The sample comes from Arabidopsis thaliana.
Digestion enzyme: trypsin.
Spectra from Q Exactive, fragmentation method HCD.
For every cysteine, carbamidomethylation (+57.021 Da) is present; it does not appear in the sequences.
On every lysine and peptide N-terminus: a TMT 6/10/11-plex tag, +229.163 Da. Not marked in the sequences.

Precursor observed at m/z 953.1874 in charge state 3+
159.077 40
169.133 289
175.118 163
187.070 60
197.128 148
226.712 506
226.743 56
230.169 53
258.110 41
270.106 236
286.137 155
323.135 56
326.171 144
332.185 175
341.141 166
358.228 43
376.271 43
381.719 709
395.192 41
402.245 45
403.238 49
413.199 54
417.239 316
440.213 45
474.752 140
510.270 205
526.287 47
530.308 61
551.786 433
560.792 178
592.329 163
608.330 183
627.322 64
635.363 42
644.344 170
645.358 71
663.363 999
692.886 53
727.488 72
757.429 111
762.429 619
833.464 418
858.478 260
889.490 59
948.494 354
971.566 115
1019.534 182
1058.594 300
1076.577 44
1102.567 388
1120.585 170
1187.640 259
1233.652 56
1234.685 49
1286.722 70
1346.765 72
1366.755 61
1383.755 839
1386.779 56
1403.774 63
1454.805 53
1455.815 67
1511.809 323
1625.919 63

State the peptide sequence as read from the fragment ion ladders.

Taking the precursor at m/z 953.1874 with its charge of 3+, we get a neutral mass of 2856.540 Da.

y series, read from the C-terminus, starting from water plus a proton (19.018):
y1 175.118: +156.100 = R
y3 402.245: +227.127 = a gap that may be A + R, or L/I + N, or Q + V (this step gives no order)
y4 530.308: +128.063 = Q
y5 644.344: +114.036 = N
y6 757.429: +113.085 = L/I
y7 858.478: +101.049 = T
y8 971.566: +113.088 = L/I
y9 1058.594: +87.028 = S
y10 1187.640: +129.046 = E
y11 1286.722: +99.082 = V
y13 1454.805: +168.083 = a gap that may be A + P (this step gives no order)
y14 1511.809: +57.004 = G
From the end of the y ladder to the whole peptide (MH+): 1345.74 = an open gap

b ions read from the N-terminal end; the starting point is a proton (1.007):
b 358.228: +357.221 = a gap that may be Q, or A + G, after taking off the terminal +229.16 (this step gives no order)
b 592.329: +234.101 = a gap that may be A + Y, or F + S, or H + P (this step gives no order)
b 663.363: +71.034 = A
b 762.429: +99.066 = V
b 833.464: +71.035 = A
b 948.494: +115.030 = D
b 1019.534: +71.040 = A
b 1120.585: +101.051 = T
b 1233.652: +113.067 = L/I
b 1403.774: +170.122 = a gap that may be A + V, or G + L/I (this step gives no order)

Joining the ladders at b 1233.652 and y 1511.809: 113.09 = L/I

Partial sequence: [357.221][234.101]AVADATLLG[168.083]VESLTLNQ[227.127]R. L is written for L/I.

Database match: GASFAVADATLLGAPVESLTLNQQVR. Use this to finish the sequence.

The gap of 357.221 is (+229.16)-GA, calculated 357.222.
The gap of 234.101 is SF, calculated 234.100.
The gap of 168.083 is AP, calculated 168.090.
The gap of 227.127 is QV, calculated 227.127.
Whole peptide: calculated 2856.555 Da, measured 2856.540.

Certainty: very strong
Interpreted peaks:
- y1+, 175.118
- y3+, 402.245
- y4+, 530.308
- y5+, 644.344
- y6+, 757.429
- y7+, 858.478
- y8+, 971.566
- y9+, 1058.594
- y10+, 1187.640
- y11+, 1286.722
- y12+, 1383.755
- y13+, 1454.805
- y14+, 1511.809
- b2+, 358.228
- b4+, 592.329
- b5+, 663.363
- b6+, 762.429
- b7+, 833.464
- b8+, 948.494
- b9+, 1019.534
- b10+, 1120.585
- b11+, 1233.652
- b12+, 1346.765
- b13+, 1403.774
- y5-NH3+, 627.322
- y12-NH3+, 1366.755
- b5-H2O+, 645.358
- b10-H2O+, 1102.567
- a5+, 635.363
- internal AS, 159.077
- internal PV-CO, 169.133
- internal AD, 187.070
- internal PV, 197.128
- internal ADA, 258.110
- internal VAD, 286.137
- internal PVE, 326.171
- internal PVES, 413.199
- internal PVESL, 526.287
- tag ion, 230.169
- y13+ 13C, 1455.815